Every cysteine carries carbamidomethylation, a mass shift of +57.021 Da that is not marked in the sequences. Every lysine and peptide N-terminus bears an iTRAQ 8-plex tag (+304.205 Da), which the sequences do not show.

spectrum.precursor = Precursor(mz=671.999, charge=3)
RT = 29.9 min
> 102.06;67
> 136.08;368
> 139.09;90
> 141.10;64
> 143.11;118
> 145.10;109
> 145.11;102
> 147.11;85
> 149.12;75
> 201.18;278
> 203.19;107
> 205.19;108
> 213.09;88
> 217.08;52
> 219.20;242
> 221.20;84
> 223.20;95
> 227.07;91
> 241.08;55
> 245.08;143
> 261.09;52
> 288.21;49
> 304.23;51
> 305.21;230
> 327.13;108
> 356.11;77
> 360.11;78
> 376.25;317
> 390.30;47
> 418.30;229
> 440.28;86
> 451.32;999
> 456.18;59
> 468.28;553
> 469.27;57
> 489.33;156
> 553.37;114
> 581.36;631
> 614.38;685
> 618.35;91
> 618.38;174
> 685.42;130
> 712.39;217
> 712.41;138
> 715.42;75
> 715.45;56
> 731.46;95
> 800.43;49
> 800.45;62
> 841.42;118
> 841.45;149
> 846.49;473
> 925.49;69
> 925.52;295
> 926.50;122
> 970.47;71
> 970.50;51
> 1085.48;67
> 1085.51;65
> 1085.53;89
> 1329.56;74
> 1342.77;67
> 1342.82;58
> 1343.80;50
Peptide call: YLMEEDEDAYK
Est. probability: 0.99
Modifications: only the fixed ones | Intensity explained: 45% | From protein: Large ribosomal subunit protein uL18 (RPL5, A0ABI7XNL3) | Residues: 284-294 | Taxon: Felis catus | Observed mass: 2012.975 Da | Residues the ladder does not order: none
Fragment annotation:
> 102.06;67 "?"
> 136.08;368 "Imm-Y"
> 139.09;90 "?"
> 141.10;64 "?"
> 143.11;118 "?"
> 145.10;109 "?"
> 145.11;102 "?"
> 147.11;85 "?"
> 149.12;75 "?"
> 201.18;278 "?"
> 203.19;107 "?"
> 205.19;108 "?"
> 213.09;88 "?"
> 217.08;52 "int. ED-CO"
> 219.20;242 "?"
> 221.20;84 "?"
> 223.20;95 "?"
> 227.07;91 "int. ED-H2O"
> 241.08;55 "?"
> 245.08;143 "int. ED"
> 261.09;52 "int. ME"
> 288.21;49 "?"
> 304.23;51 "?"
> 305.21;230 "?"
> 327.13;108 "?"
> 356.11;77 "?"
> 360.11;78 "?"
> 376.25;317 "?"
> 390.30;47 "?"
> 418.30;229 "?"
> 440.28;86 "a(1)"
> 451.32;999 "y(1)"
> 456.18;59 "?"
> 468.28;553 "b(1)"
> 469.27;57 "?"
> 489.33;156 "?"
> 553.37;114 "a(2)"
> 581.36;631 "b(2)"
> 614.38;685 "y(2)"
> 618.35;91 "?"
> 618.38;174 "?"
> 685.42;130 "y(3)"
> 712.39;217 "?"
> 712.41;138 "b(3)"
> 715.42;75 "?"
> 715.45;56 "?"
> 731.46;95 "?"
> 800.43;49 "?"
> 800.45;62 "y(4)"
> 841.42;118 "?"
> 841.45;149 "b(4)"
> 846.49;473 "?"
> 925.49;69 "?"
> 925.52;295 "?"
> 926.50;122 "?"
> 970.47;71 "?"
> 970.50;51 "b(5)"
> 1085.48;67 "?"
> 1085.51;65 "b(6)"
> 1085.53;89 "?"
> 1329.56;74 "b(8)"
> 1342.77;67 "?"
> 1342.82;58 "?"
> 1343.80;50 "?"

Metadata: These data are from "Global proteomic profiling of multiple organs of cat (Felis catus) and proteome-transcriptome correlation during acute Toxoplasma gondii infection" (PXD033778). Source organism: Felis catus. Recorded for this sample: time: 7 days post-infection. Enzyme: trypsin. Data acquired on TripleTOF 5600.